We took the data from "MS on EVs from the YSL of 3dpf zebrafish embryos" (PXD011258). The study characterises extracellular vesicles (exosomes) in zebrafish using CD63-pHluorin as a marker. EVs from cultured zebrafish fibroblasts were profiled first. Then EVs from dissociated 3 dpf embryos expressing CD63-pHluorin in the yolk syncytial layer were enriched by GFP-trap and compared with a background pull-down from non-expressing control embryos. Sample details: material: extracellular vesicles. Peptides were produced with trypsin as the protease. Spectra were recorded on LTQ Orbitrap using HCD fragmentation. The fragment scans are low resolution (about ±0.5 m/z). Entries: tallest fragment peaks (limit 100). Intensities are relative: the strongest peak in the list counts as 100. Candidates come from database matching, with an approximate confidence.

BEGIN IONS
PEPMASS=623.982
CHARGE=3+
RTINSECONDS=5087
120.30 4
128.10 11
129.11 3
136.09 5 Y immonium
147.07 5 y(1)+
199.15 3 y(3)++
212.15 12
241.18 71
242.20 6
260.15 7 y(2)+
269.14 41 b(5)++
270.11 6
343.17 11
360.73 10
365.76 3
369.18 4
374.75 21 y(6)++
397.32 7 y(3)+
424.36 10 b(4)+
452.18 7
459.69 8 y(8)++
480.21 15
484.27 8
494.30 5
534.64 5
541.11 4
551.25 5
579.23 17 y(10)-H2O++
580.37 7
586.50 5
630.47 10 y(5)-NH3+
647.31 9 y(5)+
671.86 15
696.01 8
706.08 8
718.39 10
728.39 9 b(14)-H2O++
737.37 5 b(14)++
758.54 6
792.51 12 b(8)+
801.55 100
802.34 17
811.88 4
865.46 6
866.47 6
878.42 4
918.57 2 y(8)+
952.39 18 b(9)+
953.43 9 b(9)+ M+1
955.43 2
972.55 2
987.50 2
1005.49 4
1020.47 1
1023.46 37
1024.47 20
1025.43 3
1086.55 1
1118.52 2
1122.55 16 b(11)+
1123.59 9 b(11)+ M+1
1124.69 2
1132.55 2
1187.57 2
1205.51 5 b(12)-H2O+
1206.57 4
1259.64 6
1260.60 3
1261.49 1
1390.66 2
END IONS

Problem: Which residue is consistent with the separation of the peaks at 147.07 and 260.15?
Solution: The gap comes to 113.08. The residue that fits is leucine or isoleucine (L/I), residue mass 113.08.

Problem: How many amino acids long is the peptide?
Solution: 17 residues.

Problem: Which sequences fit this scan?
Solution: HQTGLTGPC[Carbamidomethyl]GLTSYHLK - 0.98